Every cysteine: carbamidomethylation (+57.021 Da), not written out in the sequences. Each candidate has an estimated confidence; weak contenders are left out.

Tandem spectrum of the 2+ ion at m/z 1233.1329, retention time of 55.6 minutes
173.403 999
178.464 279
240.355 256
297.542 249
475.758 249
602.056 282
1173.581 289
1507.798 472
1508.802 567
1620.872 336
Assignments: y_13 M+1 at 1508.802; y_13 at 1507.798; y_14 at 1620.872; b_11 at 1173.581
Plausible peptides:
1. M[Oxidation]LAGIDDLLSQLDDVSFSQLLR (prob. 0.60)
2. other (prob. 0.40)

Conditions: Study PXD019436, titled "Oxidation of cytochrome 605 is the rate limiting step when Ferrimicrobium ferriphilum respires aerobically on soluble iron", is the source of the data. The sample was taken from Ferrimicrobium acidiphilum DSM 19497. Sample conditions: strain: DSM 19497; material: cells. Enzyme used for proteolysis: trypsin. The peptide ions were fragmented by HCD; the mass spectrometer was Orbitrap Fusion.